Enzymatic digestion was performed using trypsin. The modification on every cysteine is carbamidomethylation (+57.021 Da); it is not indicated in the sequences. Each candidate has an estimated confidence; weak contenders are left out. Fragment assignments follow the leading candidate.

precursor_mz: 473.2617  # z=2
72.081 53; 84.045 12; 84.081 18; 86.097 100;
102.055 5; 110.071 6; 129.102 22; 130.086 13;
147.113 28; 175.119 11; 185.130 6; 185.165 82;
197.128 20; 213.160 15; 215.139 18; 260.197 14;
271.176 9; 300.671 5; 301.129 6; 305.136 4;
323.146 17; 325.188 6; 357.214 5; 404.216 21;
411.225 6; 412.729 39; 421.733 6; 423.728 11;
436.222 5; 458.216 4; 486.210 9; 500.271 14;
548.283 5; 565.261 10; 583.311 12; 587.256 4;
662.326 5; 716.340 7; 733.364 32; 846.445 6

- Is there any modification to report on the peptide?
  Negative.

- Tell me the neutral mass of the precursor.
  944.509 Da. Working: subtract the proton mass 1.00728 from the m/z, then multiply by 2.

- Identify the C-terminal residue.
  Lysine (K).

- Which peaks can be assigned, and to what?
  y1 147.113, y3 411.225, y4 548.283, y5 662.326, y6 733.364, y7 846.445, y7++ 423.728, b2 213.160, y1-H2O 129.102, y1-NH3 130.086, y6-NH3 716.340, a2 185.165, IA internal 185.130, HY internal 301.129, ANH internal 323.146, ANHY internal 486.210, Imm-V 72.081, Imm-K-NH3 84.081, Imm-L/I 86.097, Imm-H 110.071

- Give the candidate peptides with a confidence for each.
  VIANHYTK
Match confidence: near certain, 99%

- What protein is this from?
  ATP F0F1 synthase subunit delta (B0X56_00680, A0ABD6QZ29, Helicobacter pylori), residues 6 to 13; number of other genes with the same peptide: 5.

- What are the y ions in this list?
  y1, y3, y4, y5, y6 and y7.

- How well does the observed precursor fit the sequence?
  The calculated m/z is 473.2613, so the error is +0.9 ppm.